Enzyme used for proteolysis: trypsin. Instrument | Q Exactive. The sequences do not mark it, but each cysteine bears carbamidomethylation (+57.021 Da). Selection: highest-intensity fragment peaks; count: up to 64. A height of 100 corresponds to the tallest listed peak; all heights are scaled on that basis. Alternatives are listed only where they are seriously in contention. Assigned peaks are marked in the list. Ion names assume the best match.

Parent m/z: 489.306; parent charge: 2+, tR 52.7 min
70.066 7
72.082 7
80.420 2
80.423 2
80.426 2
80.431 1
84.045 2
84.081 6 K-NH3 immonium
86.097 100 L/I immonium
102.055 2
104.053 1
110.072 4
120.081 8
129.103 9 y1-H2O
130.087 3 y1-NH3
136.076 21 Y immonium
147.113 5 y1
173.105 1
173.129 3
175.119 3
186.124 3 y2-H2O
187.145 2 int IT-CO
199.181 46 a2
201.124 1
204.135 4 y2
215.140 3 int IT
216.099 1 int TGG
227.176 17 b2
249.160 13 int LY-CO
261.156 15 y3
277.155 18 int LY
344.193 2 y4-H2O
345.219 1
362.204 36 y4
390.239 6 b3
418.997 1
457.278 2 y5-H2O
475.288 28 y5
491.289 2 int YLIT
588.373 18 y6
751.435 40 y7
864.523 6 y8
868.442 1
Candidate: LLYLITGGK - near certain
Modified residues: none; Formula: C47H80N10O12; Intensity explained: 89%; Bonds covered: 8 of 8; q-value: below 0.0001; From protein: Glutaconyl-CoA decarboxylase subunit beta (gcdB, A0A0B7GWC4); Neutral mass: 976.597 Da